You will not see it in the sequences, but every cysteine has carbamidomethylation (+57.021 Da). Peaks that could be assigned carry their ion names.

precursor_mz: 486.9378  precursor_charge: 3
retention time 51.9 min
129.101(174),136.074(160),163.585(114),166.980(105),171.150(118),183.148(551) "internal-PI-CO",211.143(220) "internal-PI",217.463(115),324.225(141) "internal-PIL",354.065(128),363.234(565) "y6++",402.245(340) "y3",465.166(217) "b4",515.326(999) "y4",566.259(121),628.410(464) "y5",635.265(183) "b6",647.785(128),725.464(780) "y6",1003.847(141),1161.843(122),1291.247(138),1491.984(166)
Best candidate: M[+15.9949]TDTIGVPILLNR
Reliability: confident
Modified residues: oxidation on M1; Elemental formula: C63H111N17O20S; Theoretical neutral mass: 1457.7912 Da; Share of listed intensity explained: 72%; Cleavages seen: 6 of 12; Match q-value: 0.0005; From protein: Asparagine--tRNA ligase, cytoplasmic (nars-1, Q19722); Measured neutral mass: 1457.792 Da; Residues the ladder does not order: M1-T4, I5-G6, L11-R13

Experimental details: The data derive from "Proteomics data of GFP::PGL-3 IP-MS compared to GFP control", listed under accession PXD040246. The sample was sourced from Caenorhabditis elegans. Sample conditions: material: embryos; treatment: heat stress (26 °C); extract: GFP-Trap immunoprecipitation. The protease here was trypsin. Run on Orbitrap Exploris 480, fragmented with HCD.